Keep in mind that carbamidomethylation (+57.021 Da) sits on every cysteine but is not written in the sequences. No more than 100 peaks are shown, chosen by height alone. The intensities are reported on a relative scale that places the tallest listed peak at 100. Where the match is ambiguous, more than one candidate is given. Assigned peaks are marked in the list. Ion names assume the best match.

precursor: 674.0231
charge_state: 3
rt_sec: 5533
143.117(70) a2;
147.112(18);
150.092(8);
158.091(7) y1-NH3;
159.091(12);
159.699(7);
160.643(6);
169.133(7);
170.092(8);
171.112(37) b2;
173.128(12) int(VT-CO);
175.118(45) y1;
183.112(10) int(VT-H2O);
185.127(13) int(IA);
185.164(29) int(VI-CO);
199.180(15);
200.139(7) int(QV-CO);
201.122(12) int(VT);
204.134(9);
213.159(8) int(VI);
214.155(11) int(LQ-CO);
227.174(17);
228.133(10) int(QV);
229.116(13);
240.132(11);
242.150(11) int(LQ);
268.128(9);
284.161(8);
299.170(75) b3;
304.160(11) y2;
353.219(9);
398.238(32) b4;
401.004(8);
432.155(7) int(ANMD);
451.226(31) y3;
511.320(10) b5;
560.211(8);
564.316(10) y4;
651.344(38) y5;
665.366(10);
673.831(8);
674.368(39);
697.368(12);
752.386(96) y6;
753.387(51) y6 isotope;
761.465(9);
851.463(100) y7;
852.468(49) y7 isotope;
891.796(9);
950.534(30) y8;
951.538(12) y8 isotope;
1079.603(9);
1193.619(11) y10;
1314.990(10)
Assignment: GLQVIANMDQVVTSLFER 99%
Theoretical neutral mass: 2019.0459 Da | Mass error: +0.8 ppm | Explained intensity: 75% | Backbone bonds with an ion: 13 of 17 | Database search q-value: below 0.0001 | Species: Phaeodactylum tricornutum | Precursor neutral mass: 2019.047 Da

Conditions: Sample origin: Phaeodactylum tricornutum. Sample details: material: cells. Digestion was done with trypsin. For these measurements the instrument was Q Exactive Plus.